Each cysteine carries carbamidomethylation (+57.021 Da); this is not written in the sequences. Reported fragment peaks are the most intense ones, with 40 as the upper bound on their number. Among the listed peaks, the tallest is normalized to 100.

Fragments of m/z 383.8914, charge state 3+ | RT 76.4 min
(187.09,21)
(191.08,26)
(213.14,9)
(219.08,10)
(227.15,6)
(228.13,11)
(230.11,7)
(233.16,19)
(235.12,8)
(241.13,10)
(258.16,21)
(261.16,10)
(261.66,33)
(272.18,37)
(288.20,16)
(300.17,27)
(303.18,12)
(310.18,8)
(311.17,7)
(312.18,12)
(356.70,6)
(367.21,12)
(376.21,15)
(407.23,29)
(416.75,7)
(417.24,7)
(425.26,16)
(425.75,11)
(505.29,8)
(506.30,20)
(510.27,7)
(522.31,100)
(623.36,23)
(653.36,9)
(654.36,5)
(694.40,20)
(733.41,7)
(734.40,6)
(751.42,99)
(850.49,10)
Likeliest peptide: LWVGATPHLR
Probability: 0.99
Calculated monoisotopic mass: 1148.6455 Da; Error: +6.0 ppm; Share of listed intensity explained: 70%; Backbone bonds with an ion: 7 of 9; From protein: Proteasome assembly chaperone 4 (PSMG4, Q5JS54); Protein positions: 39-48; Protein's organism: Homo sapiens; Order taken from the database: L1-W2, L9-R10
Matched peaks: y2 +LR (288.20); y3 +H (425.26); y3++ (213.14); y4 +P (522.31); y4++ (261.66); y5 +T (623.36); y5++ (312.18); y6 +A (694.40); y7 +G (751.42); y7++ (376.21); y8 +V (850.49); y8++ (425.75); b2 +LW (300.17); y4-NH3 (505.29); y5-H2O++ (303.18); y7-H2O (733.41); y7-H2O++ (367.21); y8-H2O++ (416.75); y9-NH3++ (510.27); a2 (272.18); VGA internal (228.13); GAT internal (230.11); PH internal (235.12)

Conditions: Organism of origin: Homo sapiens. Recorded for this sample: material: cell lysate tryptic digest; method: 1D RP UHPLC-MS/MS, 240 min gradient. The spectra were recorded with HCD fragmentation.